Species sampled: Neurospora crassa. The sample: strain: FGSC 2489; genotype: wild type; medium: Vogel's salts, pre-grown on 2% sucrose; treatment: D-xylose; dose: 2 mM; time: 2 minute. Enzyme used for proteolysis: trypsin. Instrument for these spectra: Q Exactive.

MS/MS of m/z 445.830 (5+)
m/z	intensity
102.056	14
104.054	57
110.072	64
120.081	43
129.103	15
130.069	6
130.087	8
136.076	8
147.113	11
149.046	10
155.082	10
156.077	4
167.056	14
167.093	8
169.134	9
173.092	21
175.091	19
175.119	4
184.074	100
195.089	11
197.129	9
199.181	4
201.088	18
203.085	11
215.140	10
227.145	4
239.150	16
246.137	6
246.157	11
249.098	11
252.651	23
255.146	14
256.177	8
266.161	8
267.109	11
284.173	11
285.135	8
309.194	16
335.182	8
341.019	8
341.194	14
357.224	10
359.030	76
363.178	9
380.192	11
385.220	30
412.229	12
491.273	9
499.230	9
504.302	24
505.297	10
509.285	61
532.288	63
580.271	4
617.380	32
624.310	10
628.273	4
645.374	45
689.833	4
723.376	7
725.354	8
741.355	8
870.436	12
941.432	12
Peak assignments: y1 +K 147.11, y2 +H 284.17, y3 +G 341.19, y4 +A 412.23, y5 +P 509.29, y5^2+ 255.15, y6 +D 624.31, y7 +V 723.38, y8 +F 870.44, y12^2+ 689.83, y13^2+ +A 725.35, b2 +VR 256.18, b3 +E 385.22, b4 +F 532.29, b5 +L 645.37, y1-18 129.10, y1-17 130.09, y2-18 266.16, b2-17 239.15, b2-17^2+ 120.08, b6-17^2+ 380.19, a3 357.22, a5 617.38, internal GH-28 167.09, internal AE-28 173.09, internal MA-28 175.09, internal GH 195.09, internal AE 201.09, internal MA 203.09, internal EH-18 249.10, internal EH 267.11, internal HF 285.14, internal PAGH 363.18, internal HFVD 499.23, E immonium 102.06, M immonium 104.05, H immonium 110.07
Top candidate: VREFLMAEIEHFVDPAGHK
Match confidence: 99%
Other contenders: -
Chemical formula: C101H153N27O28S; Monoisotopic mass: 2224.1099 Da; Explained intensity: 64%; Backbone bonds with an ion: 14 of 18; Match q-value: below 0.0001; From protein: glycine--tRNA ligase (NCU00405, Q7RYQ5); Organism: Neurospora crassa; Neutral mass: 2224.114 Da; Order not fixed by the main ion series: V1-R2, E8-H11